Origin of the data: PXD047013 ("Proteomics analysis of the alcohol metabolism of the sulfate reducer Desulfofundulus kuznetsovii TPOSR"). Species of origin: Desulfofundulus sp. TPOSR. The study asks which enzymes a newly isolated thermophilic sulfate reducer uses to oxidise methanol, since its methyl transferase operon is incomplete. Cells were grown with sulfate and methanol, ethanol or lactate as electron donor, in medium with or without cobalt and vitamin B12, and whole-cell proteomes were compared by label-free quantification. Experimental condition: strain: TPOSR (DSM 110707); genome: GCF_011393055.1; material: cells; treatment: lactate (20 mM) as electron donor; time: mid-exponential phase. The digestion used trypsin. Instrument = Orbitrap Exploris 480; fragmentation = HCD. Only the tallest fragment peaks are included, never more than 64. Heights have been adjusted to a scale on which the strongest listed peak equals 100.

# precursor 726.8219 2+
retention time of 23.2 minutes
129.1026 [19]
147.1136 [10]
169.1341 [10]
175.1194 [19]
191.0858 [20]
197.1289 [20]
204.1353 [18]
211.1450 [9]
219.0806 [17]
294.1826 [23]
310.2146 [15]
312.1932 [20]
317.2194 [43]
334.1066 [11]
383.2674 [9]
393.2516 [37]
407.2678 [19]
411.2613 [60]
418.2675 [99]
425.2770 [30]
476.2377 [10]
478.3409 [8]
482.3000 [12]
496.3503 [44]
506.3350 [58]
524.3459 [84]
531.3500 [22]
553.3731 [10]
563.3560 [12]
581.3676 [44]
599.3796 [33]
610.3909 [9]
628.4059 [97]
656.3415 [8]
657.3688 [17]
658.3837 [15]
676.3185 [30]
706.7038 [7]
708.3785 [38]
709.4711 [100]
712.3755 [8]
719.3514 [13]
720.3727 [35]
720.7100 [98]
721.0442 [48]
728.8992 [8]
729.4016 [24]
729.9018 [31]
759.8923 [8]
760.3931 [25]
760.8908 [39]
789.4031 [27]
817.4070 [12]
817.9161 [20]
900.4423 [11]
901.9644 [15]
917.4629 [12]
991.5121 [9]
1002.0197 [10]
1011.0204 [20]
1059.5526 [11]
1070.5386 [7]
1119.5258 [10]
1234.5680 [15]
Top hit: M[+15.9949]ADW[+15.9949]QIAEEAEK
Confidence: 0.40
Alternatives: nothing close
Annotated peaks: {"129.1026": "y1-18", "147.1136": "y1", "191.0858": "a2", "219.0806": "b2", "334.1066": "b3", "476.2377": "y4", "676.3185": "y6", "789.4031": "y7", "900.4423": "y8-17", "917.4629": "y8", "1234.5680": "y10"}